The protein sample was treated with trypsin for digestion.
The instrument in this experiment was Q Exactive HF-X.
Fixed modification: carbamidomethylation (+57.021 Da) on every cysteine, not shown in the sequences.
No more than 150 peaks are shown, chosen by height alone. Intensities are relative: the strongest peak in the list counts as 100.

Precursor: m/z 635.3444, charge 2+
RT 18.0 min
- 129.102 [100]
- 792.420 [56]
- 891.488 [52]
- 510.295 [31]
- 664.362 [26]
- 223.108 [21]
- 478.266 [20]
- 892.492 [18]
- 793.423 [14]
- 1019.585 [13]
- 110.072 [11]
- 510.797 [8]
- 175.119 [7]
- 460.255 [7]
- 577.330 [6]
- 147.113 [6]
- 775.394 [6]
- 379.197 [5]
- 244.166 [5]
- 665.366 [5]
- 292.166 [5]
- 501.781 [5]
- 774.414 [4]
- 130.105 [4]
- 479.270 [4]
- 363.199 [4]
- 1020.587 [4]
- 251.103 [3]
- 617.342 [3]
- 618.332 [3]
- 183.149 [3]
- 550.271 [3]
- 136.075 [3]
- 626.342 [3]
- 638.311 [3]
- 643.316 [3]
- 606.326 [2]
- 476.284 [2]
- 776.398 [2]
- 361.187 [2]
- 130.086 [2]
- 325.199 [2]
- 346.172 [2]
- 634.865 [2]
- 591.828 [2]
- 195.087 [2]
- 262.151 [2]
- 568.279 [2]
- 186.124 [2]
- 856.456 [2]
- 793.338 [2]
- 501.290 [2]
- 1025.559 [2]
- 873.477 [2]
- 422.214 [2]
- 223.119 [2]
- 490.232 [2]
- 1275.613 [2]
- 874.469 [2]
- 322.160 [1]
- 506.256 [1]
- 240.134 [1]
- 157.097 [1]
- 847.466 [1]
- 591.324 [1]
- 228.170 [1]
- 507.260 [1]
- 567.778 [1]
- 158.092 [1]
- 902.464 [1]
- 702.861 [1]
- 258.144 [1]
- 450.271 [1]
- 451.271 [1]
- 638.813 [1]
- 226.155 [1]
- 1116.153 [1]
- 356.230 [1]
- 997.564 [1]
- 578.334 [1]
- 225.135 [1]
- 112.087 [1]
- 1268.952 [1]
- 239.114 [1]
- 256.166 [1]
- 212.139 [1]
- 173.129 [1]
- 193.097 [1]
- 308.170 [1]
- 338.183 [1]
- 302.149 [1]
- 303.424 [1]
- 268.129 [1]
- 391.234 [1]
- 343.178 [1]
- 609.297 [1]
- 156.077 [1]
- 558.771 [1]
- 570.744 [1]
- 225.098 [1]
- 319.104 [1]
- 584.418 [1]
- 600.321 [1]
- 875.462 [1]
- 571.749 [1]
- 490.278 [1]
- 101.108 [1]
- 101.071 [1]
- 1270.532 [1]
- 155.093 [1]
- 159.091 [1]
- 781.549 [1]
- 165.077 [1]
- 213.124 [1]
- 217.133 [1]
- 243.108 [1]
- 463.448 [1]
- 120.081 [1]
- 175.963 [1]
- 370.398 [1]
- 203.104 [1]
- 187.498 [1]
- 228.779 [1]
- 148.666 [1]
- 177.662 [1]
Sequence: SYKVQSTITSR - 0.99
Calculated mass: 1268.6725 Da
Precursor error: +1.4 ppm
Matched intensity: 61%
Species: Homo sapiens
Observed mass: 1268.674 Da
Termini: one end was not made by the enzyme
Residues the ladder does not order: none
Identified fragments:
175.119 y1 +R
262.151 y2 +S
363.199 y3 +T
476.284 y4 +I
577.330 y5 +T
664.362 y6 +S
792.420 y7 +Q
891.488 y8 +V
1019.585 y9 +K
510.295 y9^2+
591.828 y10^2+ +Y
251.103 b2 +SY
379.197 b3 +K
478.266 b4 +V
606.326 b5 +Q
158.092 y1-NH3
346.172 y3-NH3
774.414 y7-H2O
775.394 y7-NH3
873.477 y8-H2O
874.469 y8-NH3
501.290 y9-H2O^2+
501.781 y9-NH3^2+
361.187 b3-H2O
460.255 b4-H2O
223.108 a2
450.271 a4
578.334 a5
626.342 precursor-H2O^2+
228.170 int(KV)
292.166 int(YK)
356.230 int(KVQ)
391.234 int(YKV)
101.071 imm(Q)
101.108 imm(K)
112.087 imm(R-NH3)
136.075 imm(Y)
479.270 b4 13C
510.797 y9^2+ 13C
665.366 y6 13C
776.398 y7-NH3 13C
793.423 y7 13C
892.492 y8 13C
1020.587 y9 13C